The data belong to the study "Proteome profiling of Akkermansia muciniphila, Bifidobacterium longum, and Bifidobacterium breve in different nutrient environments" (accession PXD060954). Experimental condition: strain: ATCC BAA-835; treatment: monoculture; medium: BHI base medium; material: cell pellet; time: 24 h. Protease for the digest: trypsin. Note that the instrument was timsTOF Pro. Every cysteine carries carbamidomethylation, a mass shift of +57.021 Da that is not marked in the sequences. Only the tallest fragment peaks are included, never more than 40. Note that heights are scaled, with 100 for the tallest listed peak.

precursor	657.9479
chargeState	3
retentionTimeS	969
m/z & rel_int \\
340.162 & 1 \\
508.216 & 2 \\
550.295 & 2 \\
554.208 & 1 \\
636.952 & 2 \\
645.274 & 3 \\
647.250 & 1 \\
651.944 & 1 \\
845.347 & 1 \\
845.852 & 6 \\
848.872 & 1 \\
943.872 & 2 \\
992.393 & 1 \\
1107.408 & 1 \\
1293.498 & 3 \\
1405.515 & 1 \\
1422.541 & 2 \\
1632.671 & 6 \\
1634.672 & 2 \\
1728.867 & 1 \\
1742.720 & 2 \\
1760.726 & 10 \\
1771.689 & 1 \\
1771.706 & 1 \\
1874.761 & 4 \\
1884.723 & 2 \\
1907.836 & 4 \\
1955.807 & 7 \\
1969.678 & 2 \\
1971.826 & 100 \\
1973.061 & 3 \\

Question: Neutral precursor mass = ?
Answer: It is 1970.822 Da, since (m/z − 1.00728) × 3 gives that value.

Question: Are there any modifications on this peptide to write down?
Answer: Affirmative: oxidation on M15.

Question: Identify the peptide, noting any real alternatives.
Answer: PNAGPIEWDSEMHGM(+15.99)ER, probability 99%

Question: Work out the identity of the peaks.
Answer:
- 1971.826: parent
- 1760.726: y15
- 1632.671: y13
- 1874.761: y16
- 1293.498: y10
- 645.274: y5
- 550.295: b6
- 508.216: y4
- 1742.720: y15-H2O
- 1422.541: y11
- 992.393: y8
- 1107.408: y9
- 340.162: b4
- 1405.515: y11-NH3
- 651.944: parent-H2O^3+
- 845.347: y14^2+
- 554.208: y9^2+
- 647.250: y10^2+

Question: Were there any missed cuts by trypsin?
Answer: Zero.

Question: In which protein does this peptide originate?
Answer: Uncharacterized protein (Amuc_1409, B2UKV9), residues 42 to 58.

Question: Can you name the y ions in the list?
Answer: y4, y5, y8, y9, y10, y11, y13, y14, y15 and y16.

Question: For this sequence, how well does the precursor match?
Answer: Error in ppm: -1.6 (calculated m/z 657.9490).